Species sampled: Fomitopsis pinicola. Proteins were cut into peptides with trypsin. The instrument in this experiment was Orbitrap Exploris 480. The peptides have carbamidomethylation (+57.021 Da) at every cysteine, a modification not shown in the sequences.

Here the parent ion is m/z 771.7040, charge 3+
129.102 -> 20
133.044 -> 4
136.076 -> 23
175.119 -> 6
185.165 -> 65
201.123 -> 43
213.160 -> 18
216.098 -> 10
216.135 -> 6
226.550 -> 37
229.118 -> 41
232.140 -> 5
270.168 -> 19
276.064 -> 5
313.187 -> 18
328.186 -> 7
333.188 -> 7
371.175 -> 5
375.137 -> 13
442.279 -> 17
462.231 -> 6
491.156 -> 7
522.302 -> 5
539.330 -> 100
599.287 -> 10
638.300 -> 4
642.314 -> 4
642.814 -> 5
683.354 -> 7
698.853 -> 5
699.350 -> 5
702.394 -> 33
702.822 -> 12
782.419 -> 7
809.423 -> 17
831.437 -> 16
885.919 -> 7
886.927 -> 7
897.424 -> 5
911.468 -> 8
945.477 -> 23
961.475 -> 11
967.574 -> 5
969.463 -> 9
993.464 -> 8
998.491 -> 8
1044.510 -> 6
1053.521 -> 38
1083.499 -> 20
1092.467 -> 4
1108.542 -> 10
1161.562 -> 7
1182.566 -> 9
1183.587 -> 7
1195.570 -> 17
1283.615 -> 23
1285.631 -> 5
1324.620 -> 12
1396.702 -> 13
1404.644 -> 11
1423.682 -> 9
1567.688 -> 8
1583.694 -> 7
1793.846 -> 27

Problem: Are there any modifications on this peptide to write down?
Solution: None.

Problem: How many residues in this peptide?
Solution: 20 residues long.

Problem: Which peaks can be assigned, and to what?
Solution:
| m/z | ion |
|---|---|
| 175.119 | y1 |
| 333.188 | y3 |
| 462.231 | y4 |
| 599.287 | y5 |
| 809.423 | y7 |
| 969.463 | y8 |
| 1083.499 | y9 |
| 1182.566 | y10 |
| 1283.615 | y11 |
| 642.314 | y11^2 |
| 1396.702 | y12 |
| 698.853 | y12^2 |
| 885.919 | y15^2 |
| 993.464 | y17^2 |
| 229.118 | b2 |
| 328.186 | b3 |
| 201.123 | a2 |
| 371.175 | int CPL |
| 491.156 | int SQCD |
| 133.044 | imm(C(cam)) |
| 642.814 | y11^2 isotope |
| 699.350 | y12^2 isotope |

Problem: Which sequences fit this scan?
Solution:
1. DLVSQCDVITVNCPLHEGTR (near certain, 99%)

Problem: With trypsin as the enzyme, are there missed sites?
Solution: It has none.

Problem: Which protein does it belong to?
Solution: Formate dehydrogenase (FOMPIDRAFT_1039841, S8G416, Fomitopsis schrenkii), residues 215 to 234.

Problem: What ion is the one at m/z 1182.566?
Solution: The peak at m/z 1182.566 is assigned to y10, which represents the last 10 residues (VNCPLHEGTR), charge 1+.

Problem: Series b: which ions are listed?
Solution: b2 and b3.